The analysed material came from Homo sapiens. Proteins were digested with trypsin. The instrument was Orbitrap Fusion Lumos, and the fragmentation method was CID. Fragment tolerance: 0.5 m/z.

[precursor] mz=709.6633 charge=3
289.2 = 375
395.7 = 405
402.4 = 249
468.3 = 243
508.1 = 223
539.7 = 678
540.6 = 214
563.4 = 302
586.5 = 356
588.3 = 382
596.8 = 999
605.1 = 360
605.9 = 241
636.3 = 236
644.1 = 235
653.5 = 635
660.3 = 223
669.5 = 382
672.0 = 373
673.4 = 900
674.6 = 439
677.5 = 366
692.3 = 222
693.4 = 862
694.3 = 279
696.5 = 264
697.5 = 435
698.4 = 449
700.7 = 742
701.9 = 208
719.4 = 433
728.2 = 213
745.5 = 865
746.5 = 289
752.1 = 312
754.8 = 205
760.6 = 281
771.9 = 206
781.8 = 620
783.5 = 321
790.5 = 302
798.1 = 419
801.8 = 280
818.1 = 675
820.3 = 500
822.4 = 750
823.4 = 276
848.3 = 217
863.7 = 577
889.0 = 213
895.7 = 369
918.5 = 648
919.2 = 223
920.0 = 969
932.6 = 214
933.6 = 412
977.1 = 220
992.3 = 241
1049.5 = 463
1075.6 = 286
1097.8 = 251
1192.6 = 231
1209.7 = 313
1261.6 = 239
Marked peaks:
ion	m/z
y2	289.2
y7^2+	468.3
b8^2+	539.7
b4	588.3
b10^2+	596.8
y10^2+	605.1
b11^2+	653.5
y11-H2O^2+	660.3
y11^2+	669.5
y5	693.4
y5 iso1	694.3
b5	719.4
b6	790.5
b13^2+	798.1
y14^2+	820.3
y6	822.4
y6 iso1	823.4
y15^2+	848.3
b14^2+	863.7
b7	918.5
b15^2+	920.0
b16^2+	977.1
y9	1049.5
b10	1192.6
Interpretation: [TMT6plex]-MAGVMAQC[Carbamidomethyl]GGLEC[Carbamidomethyl]MLNR
Confidence: 0.99
Alternative assignments: -
PTMs: a TMT 6/10/11-plex tag on the N-terminus, carbamidomethylation on C8 and carbamidomethylation on C13
Chemical formula: C82[13C]4H148N25[15N]O26S5
Monoisotopic mass: 2125.9766 Da
Error: -4.0 ppm
Bonds covered: 14 of 16
From protein: E3 ubiquitin-protein ligase UBR4 (UBR4, Q5T4S7)
Species: Homo sapiens
Observed mass: 2125.968 Da
Stretches of unproven order: M1-A2